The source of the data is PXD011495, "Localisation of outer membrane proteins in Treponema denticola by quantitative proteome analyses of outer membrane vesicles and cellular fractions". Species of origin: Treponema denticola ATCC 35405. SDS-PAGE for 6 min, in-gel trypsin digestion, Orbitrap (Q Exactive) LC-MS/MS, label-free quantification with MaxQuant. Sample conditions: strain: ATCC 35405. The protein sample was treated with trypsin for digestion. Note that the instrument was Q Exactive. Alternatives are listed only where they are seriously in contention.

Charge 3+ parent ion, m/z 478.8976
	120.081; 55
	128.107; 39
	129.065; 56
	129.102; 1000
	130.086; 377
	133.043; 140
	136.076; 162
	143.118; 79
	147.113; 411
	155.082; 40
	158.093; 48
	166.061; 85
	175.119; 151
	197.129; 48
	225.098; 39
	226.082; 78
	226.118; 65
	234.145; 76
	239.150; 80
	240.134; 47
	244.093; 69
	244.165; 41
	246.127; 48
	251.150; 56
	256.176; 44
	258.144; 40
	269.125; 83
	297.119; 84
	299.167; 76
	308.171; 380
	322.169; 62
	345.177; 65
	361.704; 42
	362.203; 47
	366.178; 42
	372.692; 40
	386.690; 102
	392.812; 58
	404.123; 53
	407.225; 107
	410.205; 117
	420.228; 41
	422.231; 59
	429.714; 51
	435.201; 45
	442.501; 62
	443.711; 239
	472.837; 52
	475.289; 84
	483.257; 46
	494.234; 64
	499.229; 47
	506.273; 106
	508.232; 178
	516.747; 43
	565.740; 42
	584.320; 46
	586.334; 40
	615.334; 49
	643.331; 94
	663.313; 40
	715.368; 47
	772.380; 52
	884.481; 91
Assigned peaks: {"y1": 147.113, "y3": 420.228, "y5": 663.313, "b2": 256.176, "b4": 506.273, "b5": 643.331, "b5++": 322.169, "b6": 772.380, "b6++": 386.690, "b7++": 443.711, "b8++": 508.232, "y1-H2O": 129.102, "y1-NH3": 130.086, "b2-NH3": 239.150, "b2-NH3++": 120.081, "b7-NH3++": 435.201, "b8-H2O++": 499.229, "a5": 615.334, "internal NEC(cam)": 404.123, "imm. C(cam)": 133.043, "imm. Y": 136.076}
Candidate peptides: {"VRYSHENEC(cam)IK": "99%"}
Formula: C60H95N19O20S; Precursor mass error: -0.8 ppm; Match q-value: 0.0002; Protein's organism: Treponema denticola